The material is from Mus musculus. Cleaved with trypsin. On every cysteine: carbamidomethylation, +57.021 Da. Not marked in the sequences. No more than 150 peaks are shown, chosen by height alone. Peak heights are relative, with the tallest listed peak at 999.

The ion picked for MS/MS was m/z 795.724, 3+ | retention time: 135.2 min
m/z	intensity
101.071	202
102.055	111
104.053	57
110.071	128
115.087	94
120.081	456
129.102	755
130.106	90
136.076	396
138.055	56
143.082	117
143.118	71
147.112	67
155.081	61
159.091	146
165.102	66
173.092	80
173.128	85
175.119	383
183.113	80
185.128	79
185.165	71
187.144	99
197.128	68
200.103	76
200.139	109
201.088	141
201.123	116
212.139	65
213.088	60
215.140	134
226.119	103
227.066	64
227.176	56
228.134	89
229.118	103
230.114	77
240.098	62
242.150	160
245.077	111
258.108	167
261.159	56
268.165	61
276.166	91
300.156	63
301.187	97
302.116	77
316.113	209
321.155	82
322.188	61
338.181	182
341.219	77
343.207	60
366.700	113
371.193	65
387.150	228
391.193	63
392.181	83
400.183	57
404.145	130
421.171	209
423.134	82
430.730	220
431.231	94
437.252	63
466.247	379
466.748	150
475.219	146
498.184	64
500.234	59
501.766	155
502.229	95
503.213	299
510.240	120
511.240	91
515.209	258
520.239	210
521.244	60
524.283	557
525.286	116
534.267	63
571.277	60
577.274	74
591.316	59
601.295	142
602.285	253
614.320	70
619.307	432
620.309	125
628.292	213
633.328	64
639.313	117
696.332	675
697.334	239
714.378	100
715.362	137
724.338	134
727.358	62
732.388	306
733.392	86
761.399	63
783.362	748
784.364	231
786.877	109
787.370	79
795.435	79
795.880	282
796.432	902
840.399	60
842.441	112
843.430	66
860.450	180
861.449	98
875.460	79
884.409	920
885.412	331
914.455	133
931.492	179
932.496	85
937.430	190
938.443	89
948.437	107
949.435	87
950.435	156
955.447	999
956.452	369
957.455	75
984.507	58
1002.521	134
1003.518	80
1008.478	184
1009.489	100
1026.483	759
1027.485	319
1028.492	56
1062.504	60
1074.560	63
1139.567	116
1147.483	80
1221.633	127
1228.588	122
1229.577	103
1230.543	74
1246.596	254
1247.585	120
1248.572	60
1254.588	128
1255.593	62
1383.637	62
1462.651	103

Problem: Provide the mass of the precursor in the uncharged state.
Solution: 2384.150 Da. Working: subtract the proton mass 1.00728 from the m/z, then multiply by 3.

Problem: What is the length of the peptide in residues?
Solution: It contains 22 residues.

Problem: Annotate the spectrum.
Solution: y1 +R at 175.119, y2 +Y at 338.181, y3 +V at 437.252, y4 +S at 524.283, y5 +D at 639.313, y6 +G at 696.332, y7 +S at 783.362, y7 2+ at 392.181, y8 +T at 884.409, y9 +A at 955.447, y10 +A at 1026.483, y11 +L at 1139.567, y12 +D at 1254.588, y13 +E at 1383.637, b2 +QE at 258.108, b3 +Y at 421.171, b4 +V at 520.239, b5 +V at 619.307, b6 +I at 732.388, b7 +Q at 860.450, b8 +A at 931.492, b9 +A at 1002.521, b11 +ED at 1246.596, y2-NH3 at 321.155, y9-H2O at 937.430, y10-H2O at 1008.478, b2-H2O at 240.098, b3-NH3 at 404.145, b4-H2O at 502.229, b4-NH3 at 503.213, b5-H2O at 601.295, b5-NH3 at 602.285, b6-H2O at 714.378, b6-NH3 at 715.362, b7-H2O at 842.441, b7-NH3 at 843.430, b8-NH3 at 914.455, b9-H2O at 984.507, b11-H2O at 1228.588, a1 at 101.071, a2 at 230.114, a5 at 591.316, internal AA-CO at 115.087, internal AA at 143.082, internal AT-H2O at 155.081, internal AT at 173.092, internal LA at 185.128, internal QA at 200.103, internal AE at 201.088, internal DL-CO at 201.123, internal ED-H2O at 227.066, internal DL at 229.118, internal IQ at 242.150, internal ED at 245.077, internal DLA at 300.156, internal AED at 316.113, internal VIQ at 341.219, internal DLAA at 371.193, internal AAED at 387.150, internal QAAE at 400.183, immonium E at 102.055, immonium Y at 136.076, b4 13C at 521.244, y4 13C at 525.286, b5 13C at 620.309, y6 13C at 697.334, b6 13C at 733.392, y7 13C at 784.364, b7 13C at 861.449, y8 13C at 885.412, b8 13C at 932.496, y9 13C at 956.452, y9 13C2 at 957.455, b9 13C at 1003.518, y10-H2O 13C at 1009.489, y10 13C at 1027.485, y10 13C2 at 1028.492, y12 13C at 1255.593

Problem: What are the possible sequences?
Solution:
1. QEYVVIQAAEDLAATSGDSVYR: near certain, 99%

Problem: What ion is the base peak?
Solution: m/z 955.447 is labelled y9, which refers to the last 9 residues (ATSGDSVYR), charge 1+.

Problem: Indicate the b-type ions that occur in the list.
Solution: b2, b3, b4, b5, b6, b7, b8, b9 and b11.